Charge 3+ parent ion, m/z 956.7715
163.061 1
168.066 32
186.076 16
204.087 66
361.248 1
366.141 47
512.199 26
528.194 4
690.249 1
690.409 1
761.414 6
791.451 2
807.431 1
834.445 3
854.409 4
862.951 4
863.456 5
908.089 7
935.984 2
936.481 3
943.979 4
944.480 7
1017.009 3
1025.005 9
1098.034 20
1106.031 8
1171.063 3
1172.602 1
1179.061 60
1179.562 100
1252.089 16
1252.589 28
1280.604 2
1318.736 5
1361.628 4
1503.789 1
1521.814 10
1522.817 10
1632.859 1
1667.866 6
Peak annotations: 168.066 HexNAc-2H2O; 186.076 HexNAc-H2O; 204.087 HexNAc; 361.248 y3; 366.141 HexHexNAc; 512.199 HexHexNAcFuc; 528.194 Hex2HexNAc; 690.409 y6; 761.414 Y1²⁺; 791.451 y7; 834.445 Y1+Fuc²⁺; 862.951 Y2²⁺; 863.456 Y2²⁺ 13C; 935.984 Y2+Fuc²⁺; 936.481 Y2+Fuc²⁺ 13C; 943.979 Y3²⁺; 944.480 Y3²⁺ 13C; 1025.005 Y4²⁺; 1106.031 Y5²⁺; 1318.736 Y0; 1521.814 Y1; 1522.817 Y1 13C; 1667.866 Y1+Fuc
Ranking:
  KWNVTSLETLK with an N-glycan of about 1550 Da, composition not settled [0.90]
Observed mass: 2867.293 Da

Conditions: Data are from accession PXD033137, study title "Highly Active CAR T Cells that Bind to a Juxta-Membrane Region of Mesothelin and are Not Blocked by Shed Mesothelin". The sample analysed here came from Homo sapiens. Recorded for this sample: extract: anti-MSLN affinity-purified shed MSLN, trypsin digest; fraction: fraction 3. Peptides were generated by digestion with trypsin. Measurements were performed with Orbitrap Fusion as the instrument.